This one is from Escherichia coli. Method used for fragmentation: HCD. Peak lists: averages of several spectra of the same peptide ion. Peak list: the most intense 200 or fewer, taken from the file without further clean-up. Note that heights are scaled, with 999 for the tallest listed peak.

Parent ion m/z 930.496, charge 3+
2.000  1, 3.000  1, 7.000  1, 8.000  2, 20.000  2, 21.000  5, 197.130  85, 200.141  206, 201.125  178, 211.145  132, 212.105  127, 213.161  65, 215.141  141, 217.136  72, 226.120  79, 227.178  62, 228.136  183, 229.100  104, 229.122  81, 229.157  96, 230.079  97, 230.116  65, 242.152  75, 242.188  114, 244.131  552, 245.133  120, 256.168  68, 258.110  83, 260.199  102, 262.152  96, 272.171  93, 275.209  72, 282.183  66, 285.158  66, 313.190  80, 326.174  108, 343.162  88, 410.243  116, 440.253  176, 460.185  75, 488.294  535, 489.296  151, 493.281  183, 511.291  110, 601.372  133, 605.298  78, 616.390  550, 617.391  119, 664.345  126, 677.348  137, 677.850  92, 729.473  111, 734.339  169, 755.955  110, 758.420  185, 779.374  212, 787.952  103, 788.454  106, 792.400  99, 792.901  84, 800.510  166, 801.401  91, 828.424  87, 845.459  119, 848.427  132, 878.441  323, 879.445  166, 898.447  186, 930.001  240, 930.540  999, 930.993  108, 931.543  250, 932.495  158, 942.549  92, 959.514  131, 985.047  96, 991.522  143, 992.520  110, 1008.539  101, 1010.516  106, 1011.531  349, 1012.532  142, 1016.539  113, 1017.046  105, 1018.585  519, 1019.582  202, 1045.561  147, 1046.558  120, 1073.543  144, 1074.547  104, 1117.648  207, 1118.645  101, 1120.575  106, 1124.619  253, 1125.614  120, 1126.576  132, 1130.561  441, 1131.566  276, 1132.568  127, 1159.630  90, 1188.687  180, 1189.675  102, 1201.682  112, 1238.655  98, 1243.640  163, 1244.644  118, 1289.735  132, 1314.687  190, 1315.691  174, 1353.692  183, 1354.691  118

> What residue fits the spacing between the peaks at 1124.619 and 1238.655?
Observed 114.036, residue mass 114.043, matched to asparagine (N).

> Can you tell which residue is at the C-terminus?
Lysine, i.e. K.

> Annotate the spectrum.
200.141	a(2)
228.136	b(2)
275.209	y(2)
282.183	int(AIP)
285.158	b(3)
343.162	int(IND)
493.281	int(HLEI)
616.390	y(5)
617.391	y(5) M+1
677.348	b(12)^2
677.850	b(12)^2 M+1
729.473	y(6)
792.400	b(14)-H2O^2
792.901	b(14)-H2O^2 M+1
800.510	y(7)
801.401	b(14)^2
898.447	b(8)
1011.531	b(9)
1012.532	b(9) M+1
1018.585	y(9)
1019.582	y(9) M+1
1117.648	y(10)
1118.645	y(10) M+1
1124.619	b(10)
1125.614	b(10) M+1
1188.687	y(11)
1189.675	y(11) M+1
1238.655	b(11)
1289.735	y(12)
1353.692	b(12)
1354.691	b(12) M+1

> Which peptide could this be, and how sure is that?
NLGFSHLEIINDFTAVSMAIPMLKK
ID confidence: 99%

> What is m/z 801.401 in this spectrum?
m/z: 801.401 | Ion: b(14)^2 | Description: the first 14 residues (NLGFSHLEIINDFT), charge 2+